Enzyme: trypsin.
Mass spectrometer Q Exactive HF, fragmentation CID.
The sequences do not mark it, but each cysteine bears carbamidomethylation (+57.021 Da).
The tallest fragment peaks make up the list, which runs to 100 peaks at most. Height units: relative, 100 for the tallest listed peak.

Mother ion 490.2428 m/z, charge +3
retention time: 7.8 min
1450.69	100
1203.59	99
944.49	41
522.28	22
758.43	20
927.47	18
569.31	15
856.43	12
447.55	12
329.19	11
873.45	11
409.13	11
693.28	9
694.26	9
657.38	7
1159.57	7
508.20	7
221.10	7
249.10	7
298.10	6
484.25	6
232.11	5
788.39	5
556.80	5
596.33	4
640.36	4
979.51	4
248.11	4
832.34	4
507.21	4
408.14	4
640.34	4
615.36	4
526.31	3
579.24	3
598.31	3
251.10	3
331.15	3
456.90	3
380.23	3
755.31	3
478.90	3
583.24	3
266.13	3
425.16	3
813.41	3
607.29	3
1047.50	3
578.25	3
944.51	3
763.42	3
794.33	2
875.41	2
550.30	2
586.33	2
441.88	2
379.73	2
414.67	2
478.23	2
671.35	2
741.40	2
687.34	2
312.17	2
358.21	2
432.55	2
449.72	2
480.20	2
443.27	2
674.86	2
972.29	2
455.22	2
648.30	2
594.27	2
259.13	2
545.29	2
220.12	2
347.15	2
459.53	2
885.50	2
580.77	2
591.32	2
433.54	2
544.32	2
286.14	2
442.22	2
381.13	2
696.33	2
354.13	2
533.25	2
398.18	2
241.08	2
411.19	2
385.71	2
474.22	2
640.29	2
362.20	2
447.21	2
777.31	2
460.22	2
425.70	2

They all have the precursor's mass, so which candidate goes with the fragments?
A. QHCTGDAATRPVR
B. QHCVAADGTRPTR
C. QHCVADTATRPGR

Answer C: QHCVADTATRPGR. Compare the matched b and y ions: 4 for A, 5 for B and 9 for C.

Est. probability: 0.99
Annotation:
- b2-H2O, 248.11
- b2-NH3, 249.10
- b2, 266.13
- int(VAD), 286.14
- int(HC), 298.10
- y3, 329.19
- b6-H2O 2+, 347.15
- b3-H2O, 408.14
- b3-NH3, 409.13
- y12 3+, 447.55
- b4-H2O, 507.21
- b4-NH3, 508.20
- y10 2+, 522.28
- y5-NH3, 569.31
- b5-H2O, 578.25
- b5-NH3, 579.24
- y5, 586.33
- y6-NH3, 640.36
- y6, 657.38
- b6-H2O, 693.28
- b6-NH3, 694.26
- y7-NH3, 741.40
- y7, 758.43
- b7-H2O, 794.33
- y8-NH3, 856.43
- y8, 873.45
- y9-NH3, 927.47
- y9, 944.49
- y11, 1203.59